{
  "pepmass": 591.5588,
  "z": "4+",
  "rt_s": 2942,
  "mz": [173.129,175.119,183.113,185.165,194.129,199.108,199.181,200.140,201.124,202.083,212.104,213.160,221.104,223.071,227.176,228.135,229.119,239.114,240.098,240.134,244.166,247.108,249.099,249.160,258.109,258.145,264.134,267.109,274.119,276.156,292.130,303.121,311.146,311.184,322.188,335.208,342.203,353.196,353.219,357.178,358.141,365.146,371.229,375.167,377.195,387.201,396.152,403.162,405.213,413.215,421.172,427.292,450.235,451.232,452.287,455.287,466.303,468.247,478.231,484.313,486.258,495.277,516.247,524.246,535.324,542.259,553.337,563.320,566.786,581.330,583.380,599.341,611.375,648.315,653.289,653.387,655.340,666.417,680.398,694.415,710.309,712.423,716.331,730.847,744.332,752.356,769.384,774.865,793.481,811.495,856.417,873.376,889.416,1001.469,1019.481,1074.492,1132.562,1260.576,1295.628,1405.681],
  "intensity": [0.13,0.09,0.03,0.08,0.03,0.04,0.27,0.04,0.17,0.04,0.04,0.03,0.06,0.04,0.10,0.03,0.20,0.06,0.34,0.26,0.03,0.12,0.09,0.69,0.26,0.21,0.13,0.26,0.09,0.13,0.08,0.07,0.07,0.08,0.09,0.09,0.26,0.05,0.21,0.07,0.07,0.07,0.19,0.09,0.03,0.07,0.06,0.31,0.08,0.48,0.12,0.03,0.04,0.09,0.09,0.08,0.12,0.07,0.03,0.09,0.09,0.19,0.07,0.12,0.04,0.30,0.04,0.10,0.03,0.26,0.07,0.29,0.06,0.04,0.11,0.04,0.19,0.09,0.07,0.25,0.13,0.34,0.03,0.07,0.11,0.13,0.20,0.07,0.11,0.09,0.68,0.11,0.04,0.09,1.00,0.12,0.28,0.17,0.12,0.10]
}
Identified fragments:
y2 +EK: 276.16
y3 +H: 413.22
y4 +E: 542.26
y5 +I: 655.34
y6 +N: 769.38
y7 +S: 856.42
y8 +Y: 1019.48
y9 +I: 1132.56
y9++: 566.79
y10 +Y: 1295.63
y10++: 648.32
b2 +EK: 258.15
b3 +L: 371.23
b4 +L: 484.31
b5 +D: 599.34
b6 +L: 712.42
b7 +V: 811.50
y4-H2O: 524.25
y6-NH3: 752.36
y8-H2O: 1001.47
y11-H2O: 1405.68
b2-H2O: 240.13
b3-H2O: 353.22
b4-H2O: 466.30
b5-H2O: 581.33
b6-H2O: 694.42
b7-H2O: 793.48
internal LV-CO: 185.17
internal LL-CO: 199.18
internal NI-CO: 200.14
internal LD-CO: 201.12
internal SN: 202.08
internal LV: 213.16
internal LL: 227.18
internal NI: 228.14
internal LD: 229.12
internal EH-CO: 239.11
internal EQ-H2O: 240.10
internal EH-H2O: 249.10
internal EQ: 258.11
internal QY-CO: 264.13
internal EH: 267.11
internal QY: 292.13
internal LLD: 342.20
internal VEQ: 357.18
internal YSN: 365.15
internal EHE: 396.15
internal EQY-H2O: 403.16
internal QYI: 405.21
internal EQY: 421.17
internal LLDL: 455.29
internal IYSN: 478.23
Best hit: EKLLDLVEQYIYSNIEHEK 99%
PTMs: none
Formula: C107H167N25O35
Matched intensity: 69%
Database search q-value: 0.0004
Protein: Uncharacterized protein (PF3D7_1149400, Q8IHM9)
Location: 139-157
Protein's organism: Plasmodium falciparum
Neutral mass: 2362.206 Da
Order not fixed by the main ion series: E1-K2, E8-Q9, E18-K19

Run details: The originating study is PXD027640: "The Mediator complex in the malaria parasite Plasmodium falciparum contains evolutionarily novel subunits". The sample analysed here came from Plasmodium falciparum 3D7. Sample details: strain: 3D7; genotype: PfMed31 HA-tagged; treatment: bait: PfMed31-HA. Protease: trypsin. The mass spectrometer used for acquisition was Q Exactive.